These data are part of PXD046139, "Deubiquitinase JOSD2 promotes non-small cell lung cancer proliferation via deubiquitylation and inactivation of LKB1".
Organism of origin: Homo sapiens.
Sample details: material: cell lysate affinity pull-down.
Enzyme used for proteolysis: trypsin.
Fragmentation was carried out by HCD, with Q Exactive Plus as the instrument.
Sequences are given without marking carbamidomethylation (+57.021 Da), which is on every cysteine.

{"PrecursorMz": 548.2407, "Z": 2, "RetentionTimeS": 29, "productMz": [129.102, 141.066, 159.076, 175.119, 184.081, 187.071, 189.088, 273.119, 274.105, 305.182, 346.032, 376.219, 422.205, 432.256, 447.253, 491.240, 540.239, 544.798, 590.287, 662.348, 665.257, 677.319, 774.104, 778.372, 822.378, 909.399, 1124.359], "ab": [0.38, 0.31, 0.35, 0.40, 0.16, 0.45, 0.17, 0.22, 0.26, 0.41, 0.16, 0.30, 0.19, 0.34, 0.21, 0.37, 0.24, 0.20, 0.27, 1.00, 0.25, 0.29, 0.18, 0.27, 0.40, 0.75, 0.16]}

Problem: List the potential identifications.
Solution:
1. ADSCSQAAGTK - 0.99

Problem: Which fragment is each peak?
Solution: 129.102 -> y1-18; 159.076 -> a2; 187.071 -> b2; 274.105 -> b3; 305.182 -> y3; 376.219 -> y4; 447.253 -> y5; 662.348 -> y7; 822.378 -> y8